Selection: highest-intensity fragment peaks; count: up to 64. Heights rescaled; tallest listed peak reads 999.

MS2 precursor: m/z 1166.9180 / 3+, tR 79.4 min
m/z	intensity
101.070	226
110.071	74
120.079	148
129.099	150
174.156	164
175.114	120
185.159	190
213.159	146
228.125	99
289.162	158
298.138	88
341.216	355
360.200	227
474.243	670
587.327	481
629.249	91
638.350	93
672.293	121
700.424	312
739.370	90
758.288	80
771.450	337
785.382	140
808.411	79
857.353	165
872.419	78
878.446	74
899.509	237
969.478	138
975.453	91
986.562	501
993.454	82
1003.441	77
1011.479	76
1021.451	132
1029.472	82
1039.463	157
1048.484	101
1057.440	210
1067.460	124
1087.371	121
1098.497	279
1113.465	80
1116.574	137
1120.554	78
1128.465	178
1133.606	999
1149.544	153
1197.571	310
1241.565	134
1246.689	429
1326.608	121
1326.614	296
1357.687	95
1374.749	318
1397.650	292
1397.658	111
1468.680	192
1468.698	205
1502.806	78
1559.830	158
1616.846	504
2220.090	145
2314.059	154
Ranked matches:
#1 IVQPEATDDEVEAAISDVGGQQIFSQALLNANR 99%
Modifications: none; Elemental formula: C149H240N42O55; Theoretical neutral mass: 3497.7274 Da; Error: +1.4 ppm; Matched intensity: 56%; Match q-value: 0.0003; Residues the ladder does not order: I1-V2, P4-A6, T7-E10, I15-V18, F24-S25, A27-L28, N32-R33
Fragment ions: imm(Q) (101.070); imm(F) (120.079); b2 (213.159); y2 (289.162); int. PEA (298.138); b3 (341.216); y3 (360.200); y4 (474.243); y5 (587.327); b6 (638.350); y7 (771.450); y8 (899.509); b10 (1098.497); y10-NH3 (1116.574); y10 (1133.606); b11 (1197.571); y11 (1246.689); b12 (1326.608); y12 (1374.749); b13 (1397.650); b14 (1468.680); y13 (1502.806); y14 (1559.830); y15 (1616.846)

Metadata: The proteins had been digested by trypsin.